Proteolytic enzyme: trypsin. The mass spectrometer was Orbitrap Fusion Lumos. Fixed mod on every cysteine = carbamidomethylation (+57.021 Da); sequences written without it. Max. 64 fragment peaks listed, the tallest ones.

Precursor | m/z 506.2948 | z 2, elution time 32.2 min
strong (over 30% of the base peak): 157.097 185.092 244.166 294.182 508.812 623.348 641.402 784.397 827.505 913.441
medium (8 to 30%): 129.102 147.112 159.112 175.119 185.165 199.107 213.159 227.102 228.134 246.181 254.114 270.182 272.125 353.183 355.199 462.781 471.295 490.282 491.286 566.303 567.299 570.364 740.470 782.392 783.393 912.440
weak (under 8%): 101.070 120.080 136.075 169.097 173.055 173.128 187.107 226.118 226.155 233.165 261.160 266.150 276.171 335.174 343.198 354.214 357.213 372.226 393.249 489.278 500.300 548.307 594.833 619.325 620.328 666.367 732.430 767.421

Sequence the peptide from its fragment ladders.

The precursor at m/z 506.2948, charge 2+, has a neutral mass of 1010.575 Da.

The y series is read from the C-terminus and starts from water plus a proton (19.018):
y1 147.112: +128.094 = K
y2 244.166: +97.054 = P
y3 372.226: +128.060 = Q
y4 471.295: +99.069 = V
y5 570.364: +99.069 = V
y6 641.402: +71.038 = A
y7 740.470: +99.068 = V
y8 827.505: +87.035 = S
How far from the last y ion to MH+? 184.08 = a gap, perhaps P + S

Take a proton (1.007) as the start and read the b series from the N-terminus:
b2 185.092: +184.085 = a gap, perhaps P + S
b3 272.125: +87.033 = S

Result: <184.085>SVAVVQPK, incomplete where a mass is shown.

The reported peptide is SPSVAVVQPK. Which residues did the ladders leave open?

SP weighs 184.085, for the gap of 184.085.
Calculated mass 1010.576 Da; observed 1010.575 Da.

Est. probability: 99%
Assignments: y6 at 641.402 | y8 at 827.505 | y2 at 244.166 | a2 at 157.097 | b2 at 185.092 | b3-H2O at 254.114 | y5 at 570.364 | b3 at 272.125 | y1-H2O at 129.102 | y7 at 740.470 | y4 at 471.295 | y9^2 at 462.781 | y3-NH3 at 355.199 | y1 at 147.112 | b4-H2O at 353.183 | int VAV at 270.182 | y2-H2O at 226.155 | y3 at 372.226 | int SVAV at 357.213 | imm(Q) at 101.070 | y3-H2O at 354.214